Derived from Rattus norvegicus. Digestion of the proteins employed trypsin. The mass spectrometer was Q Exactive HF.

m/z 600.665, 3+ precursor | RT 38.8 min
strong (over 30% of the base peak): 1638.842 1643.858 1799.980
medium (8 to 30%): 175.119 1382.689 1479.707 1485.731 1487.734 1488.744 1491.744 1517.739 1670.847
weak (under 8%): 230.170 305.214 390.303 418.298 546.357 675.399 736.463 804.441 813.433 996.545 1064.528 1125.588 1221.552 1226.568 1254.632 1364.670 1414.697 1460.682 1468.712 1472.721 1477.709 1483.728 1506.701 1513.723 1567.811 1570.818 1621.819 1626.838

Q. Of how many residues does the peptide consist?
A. 9 residues in total.

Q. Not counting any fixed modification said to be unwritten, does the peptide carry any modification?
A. Yes. Modification(s): a TMTpro tag on the N-terminus and a TMTpro tag on K7.

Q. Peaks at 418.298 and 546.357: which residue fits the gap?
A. The separation is 128.059, consistent with glutamine (Q) at residue mass 128.059.

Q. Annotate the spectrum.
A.
y1 175.119
y3 736.463
y5 996.545
y6 1125.588
y7 1254.632
y8 1382.689
b1 418.298
b2 546.357
b3 675.399
b4 804.441
b6 1064.528
b8^2 813.433
y8-H2O 1364.670
a1 390.303
parent 1799.980
tag ion 305.214

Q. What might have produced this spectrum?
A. (+304.21)-IQEEMEK(+304.21)ER [99%]

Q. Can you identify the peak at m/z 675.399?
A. The identity of the m/z 675.399 peak is b3: the first 3 residues (IQE), charge 1+.

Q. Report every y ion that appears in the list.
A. y1, y3, y5, y6, y7 and y8.

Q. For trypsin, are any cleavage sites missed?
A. 1, after K7.

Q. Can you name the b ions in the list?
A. b1, b2, b3, b4, b6 and b8.